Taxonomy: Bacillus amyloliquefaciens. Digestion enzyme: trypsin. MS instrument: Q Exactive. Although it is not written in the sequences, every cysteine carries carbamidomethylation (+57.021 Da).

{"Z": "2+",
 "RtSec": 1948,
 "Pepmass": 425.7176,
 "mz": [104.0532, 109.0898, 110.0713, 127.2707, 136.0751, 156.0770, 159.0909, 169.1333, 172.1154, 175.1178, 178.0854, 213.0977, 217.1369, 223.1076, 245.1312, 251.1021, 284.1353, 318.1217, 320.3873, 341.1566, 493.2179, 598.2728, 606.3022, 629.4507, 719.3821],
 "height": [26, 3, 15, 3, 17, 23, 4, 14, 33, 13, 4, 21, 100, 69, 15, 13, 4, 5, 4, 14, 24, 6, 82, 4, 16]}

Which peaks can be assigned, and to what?
immonium M 104.0532
y1 175.1178
a2 217.1369
b2 245.1312
y2-NH3 318.1217
y4 493.2179
y5 606.3022
y6 719.3821

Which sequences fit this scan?
MILSACR
P(correct): 99%

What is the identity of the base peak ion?
m/z 217.1369 is labelled a2, which refers to the first 2 residues (MI), charge 1+, minus CO.

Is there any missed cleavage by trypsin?
Zero.